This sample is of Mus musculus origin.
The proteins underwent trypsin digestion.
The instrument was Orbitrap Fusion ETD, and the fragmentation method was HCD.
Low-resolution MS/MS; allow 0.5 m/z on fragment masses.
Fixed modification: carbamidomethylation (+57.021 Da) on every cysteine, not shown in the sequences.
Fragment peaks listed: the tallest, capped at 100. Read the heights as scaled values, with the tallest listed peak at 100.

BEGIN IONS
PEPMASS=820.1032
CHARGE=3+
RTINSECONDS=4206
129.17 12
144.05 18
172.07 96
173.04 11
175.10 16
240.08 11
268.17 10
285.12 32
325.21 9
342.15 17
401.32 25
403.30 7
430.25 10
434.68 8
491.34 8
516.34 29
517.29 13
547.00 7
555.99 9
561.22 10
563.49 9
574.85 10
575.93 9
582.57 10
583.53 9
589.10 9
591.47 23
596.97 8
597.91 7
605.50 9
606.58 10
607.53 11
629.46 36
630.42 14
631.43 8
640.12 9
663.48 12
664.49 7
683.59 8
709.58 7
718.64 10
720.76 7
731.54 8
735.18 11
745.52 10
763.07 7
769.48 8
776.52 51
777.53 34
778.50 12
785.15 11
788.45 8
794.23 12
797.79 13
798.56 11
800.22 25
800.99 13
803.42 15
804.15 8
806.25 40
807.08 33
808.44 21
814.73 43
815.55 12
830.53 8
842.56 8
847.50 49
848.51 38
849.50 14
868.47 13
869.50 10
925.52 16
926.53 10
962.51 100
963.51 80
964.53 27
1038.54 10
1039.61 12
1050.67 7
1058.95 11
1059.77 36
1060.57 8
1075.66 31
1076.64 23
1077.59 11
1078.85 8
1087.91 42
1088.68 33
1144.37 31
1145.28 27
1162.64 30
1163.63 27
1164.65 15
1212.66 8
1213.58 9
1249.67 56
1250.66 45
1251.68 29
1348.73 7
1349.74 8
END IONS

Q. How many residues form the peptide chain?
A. 22 amino acid residues.

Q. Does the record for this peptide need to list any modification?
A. Yes. Reportable: carbamylation on the N-terminus.

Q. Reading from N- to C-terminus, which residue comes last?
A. R, that is, arginine.

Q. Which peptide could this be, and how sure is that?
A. {"(+43.01)-QLGPGKKNDEVSSLDAFLDLIR": 0.85}

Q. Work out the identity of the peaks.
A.
144.05 → a1
172.07 → b1
175.10 → y1
268.17 → b2-NH3
285.12 → b2
342.15 → b3
401.32 → y3
491.34 → b9++
516.34 → y4
517.29 → y4 isotope
605.50 → b11++
629.46 → y5
630.42 → y5 isotope
683.59 → b13-H2O++
763.07 → y21+++
776.52 → y6
806.25 → b15++
830.53 → y7-NH3
847.50 → y7
962.51 → y8
1058.95 → y19++
1075.66 → y9
1076.64 → y9 isotope
1087.91 → y20++
1144.37 → y21++
1162.64 → y10
1163.63 → y10 isotope
1249.67 → y11
1250.66 → y11 isotope
1348.73 → y12

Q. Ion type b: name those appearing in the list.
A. b1, b2, b3, b9, b11 and b15.

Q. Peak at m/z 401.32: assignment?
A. m/z 401.32 = y3; the last 3 residues (LIR), charge 1+.

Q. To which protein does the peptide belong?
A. Excitatory amino acid transporter 2 (Slc1a2, P43006), residues 152 to 173.

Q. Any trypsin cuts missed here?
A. 2: after K6 and K7.